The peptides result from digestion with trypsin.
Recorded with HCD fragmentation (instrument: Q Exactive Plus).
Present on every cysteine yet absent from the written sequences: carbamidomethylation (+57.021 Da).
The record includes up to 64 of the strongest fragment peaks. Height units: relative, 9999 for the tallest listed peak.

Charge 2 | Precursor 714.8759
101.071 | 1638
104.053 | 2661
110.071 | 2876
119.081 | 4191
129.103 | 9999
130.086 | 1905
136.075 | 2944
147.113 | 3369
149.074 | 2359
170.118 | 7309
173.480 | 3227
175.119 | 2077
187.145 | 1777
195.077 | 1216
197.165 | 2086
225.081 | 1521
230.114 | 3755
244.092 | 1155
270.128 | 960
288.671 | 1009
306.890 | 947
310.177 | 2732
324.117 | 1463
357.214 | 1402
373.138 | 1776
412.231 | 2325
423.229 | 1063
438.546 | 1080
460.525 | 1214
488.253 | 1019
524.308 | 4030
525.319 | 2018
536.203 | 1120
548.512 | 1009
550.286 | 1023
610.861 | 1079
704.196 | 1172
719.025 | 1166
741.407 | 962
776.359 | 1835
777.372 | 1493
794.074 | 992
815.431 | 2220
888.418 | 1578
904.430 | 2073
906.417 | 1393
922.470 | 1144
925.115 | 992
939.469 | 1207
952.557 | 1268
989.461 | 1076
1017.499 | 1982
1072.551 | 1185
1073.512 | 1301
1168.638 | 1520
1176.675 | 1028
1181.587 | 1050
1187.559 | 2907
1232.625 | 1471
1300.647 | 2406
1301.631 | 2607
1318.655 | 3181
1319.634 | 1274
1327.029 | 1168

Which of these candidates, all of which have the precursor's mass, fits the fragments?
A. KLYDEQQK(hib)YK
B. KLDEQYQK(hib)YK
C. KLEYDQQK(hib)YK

B. Matches among the b and y ions: 6 for A, 8 for B and 6 for C.

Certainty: good, 90%
Identified fragments:
101.071: imm. Q
129.103: y1-H2O
130.086: y1-NH3
136.075: imm. Y
147.113: y1
310.177: y2
357.214: b3
373.138: internal DEQ
524.308: y3
536.203: internal DEQY
777.372: b6
815.431: y5
888.418: b7-NH3
1187.559: y8
1300.647: y9